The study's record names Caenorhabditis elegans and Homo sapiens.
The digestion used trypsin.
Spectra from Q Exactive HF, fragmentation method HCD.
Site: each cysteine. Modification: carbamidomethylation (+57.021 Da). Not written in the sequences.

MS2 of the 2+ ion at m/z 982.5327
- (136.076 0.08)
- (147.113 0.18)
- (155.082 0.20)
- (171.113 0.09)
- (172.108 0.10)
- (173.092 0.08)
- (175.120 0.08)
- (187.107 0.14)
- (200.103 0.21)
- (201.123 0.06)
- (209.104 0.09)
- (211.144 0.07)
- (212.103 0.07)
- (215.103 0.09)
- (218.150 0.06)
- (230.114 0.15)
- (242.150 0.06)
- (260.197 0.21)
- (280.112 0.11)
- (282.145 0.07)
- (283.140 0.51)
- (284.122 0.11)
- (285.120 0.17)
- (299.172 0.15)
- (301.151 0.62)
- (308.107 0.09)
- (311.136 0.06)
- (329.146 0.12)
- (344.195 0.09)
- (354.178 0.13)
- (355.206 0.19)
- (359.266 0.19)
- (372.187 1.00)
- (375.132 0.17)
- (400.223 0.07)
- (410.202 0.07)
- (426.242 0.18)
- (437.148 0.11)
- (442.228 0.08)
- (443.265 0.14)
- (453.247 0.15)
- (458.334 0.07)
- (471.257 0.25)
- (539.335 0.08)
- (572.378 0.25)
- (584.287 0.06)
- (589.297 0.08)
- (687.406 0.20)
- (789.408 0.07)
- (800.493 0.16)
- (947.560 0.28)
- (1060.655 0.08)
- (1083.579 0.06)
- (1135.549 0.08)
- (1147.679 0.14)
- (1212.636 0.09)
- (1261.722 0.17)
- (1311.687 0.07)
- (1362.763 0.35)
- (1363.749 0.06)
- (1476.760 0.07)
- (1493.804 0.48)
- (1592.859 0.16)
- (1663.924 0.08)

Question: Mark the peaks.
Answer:
mz,ion
147.113,y1 +K
260.197,y2 +L
359.266,y3 +V
458.334,y4 +V
572.378,y5 +N
687.406,y6 +D
800.493,y7 +L
947.560,y8 +F
1060.655,y9 +L
1147.679,y10 +S
1261.722,y11 +N
1362.763,y12 +T
1493.804,y13 +M
1592.859,y14 +V
1663.924,y15 +A
173.092,b2 +AT
301.151,b3 +Q
372.187,b4 +A
471.257,b5 +V
155.082,b2-H2O
283.140,b3-H2O
284.122,b3-NH3
354.178,b4-H2O
453.247,b5-H2O
584.287,b6-H2O
344.195,a4
443.265,a5
171.113,internal AV
172.108,internal QA-CO
200.103,internal QA
201.123,internal SL
212.103,internal TQ-H2O
230.114,internal TQ
299.172,internal QAV
329.146,internal DNV
400.223,internal TQAV
442.228,internal LDNV

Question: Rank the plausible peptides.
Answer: ATQAVMTNSLFLDNVVLK [confident, 99%]

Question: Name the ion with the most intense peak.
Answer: m/z 372.187 is due to b4, that is, the first 4 residues (ATQA), charge 1+.

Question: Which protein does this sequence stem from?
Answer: Trifunctional enzyme subunit alpha, mitochondrial (ech-1.2, Q9GYT0, Caenorhabditis elegans), residues 286 to 303.

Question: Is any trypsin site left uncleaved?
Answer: It has none.

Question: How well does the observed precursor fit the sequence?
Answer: Calculation gives m/z 982.5297, hence an error of +3.1 ppm.